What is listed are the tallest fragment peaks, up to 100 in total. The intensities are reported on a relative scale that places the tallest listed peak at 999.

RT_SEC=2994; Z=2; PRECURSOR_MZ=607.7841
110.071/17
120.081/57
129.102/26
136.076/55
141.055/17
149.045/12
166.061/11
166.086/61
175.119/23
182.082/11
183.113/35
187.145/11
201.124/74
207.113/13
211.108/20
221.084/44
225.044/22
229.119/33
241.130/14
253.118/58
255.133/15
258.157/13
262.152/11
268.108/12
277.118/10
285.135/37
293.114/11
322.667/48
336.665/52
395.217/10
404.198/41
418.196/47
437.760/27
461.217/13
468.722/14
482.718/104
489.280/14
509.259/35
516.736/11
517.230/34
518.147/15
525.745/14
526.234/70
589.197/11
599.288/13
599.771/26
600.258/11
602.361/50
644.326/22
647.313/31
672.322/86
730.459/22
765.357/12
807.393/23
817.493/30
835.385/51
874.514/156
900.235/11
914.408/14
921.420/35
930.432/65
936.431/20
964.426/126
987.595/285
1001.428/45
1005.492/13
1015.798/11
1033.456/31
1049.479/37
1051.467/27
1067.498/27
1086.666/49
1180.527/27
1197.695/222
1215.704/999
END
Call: FHSRYTEQF
Confidence in the match: fairly high, 90%
PTMs: none
Monoisotopic mass: 1213.5516 Da
Matched intensity: 11%
Protein match: WASH complex subunit 5 (WASHC5, Q12768)
Residues: 1087-1095
Labelled peaks: 166.09 y1, 930.43 y7, 1067.50 y8, 285.14 b2, 921.42 b7, 461.22 b7++, 1049.48 b8, 277.12 y2-NH3, 516.74 b8-NH3++, 110.07 imm. H, 120.08 imm. F, 136.08 imm. Y
Likely interfering peptide: EVIGSKLNISR/2 at m/z 608.36, with 175.12 y1, 229.12 b2, 262.15 y2, 489.28 y4, 602.36 y5, 730.46 y6, 817.49 y7, 874.51 y8, 987.60 y9, 1086.67 y10

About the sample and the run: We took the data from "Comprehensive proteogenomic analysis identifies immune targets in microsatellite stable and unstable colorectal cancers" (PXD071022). This sample is of Homo sapiens origin. HLA class I immunopeptidomics of primary colorectal tumours was combined with matched RNA-seq. The aim was to find tumour-associated and aberrantly expressed tumour-specific antigens, and to test whether microsatellite-stable tumours are antigen poor compared with microsatellite-unstable ones. Each tumour gave one immunoprecipitation, injected twice. Recorded for this sample: material: primary tumor tissue (colon); clinical group: colorectal adenocarcinoma; extract: HLA class I peptides (W6/32 immunoprecipitation). Enzyme field: none; sample not digested. The mass spectrometer was Orbitrap Ascend.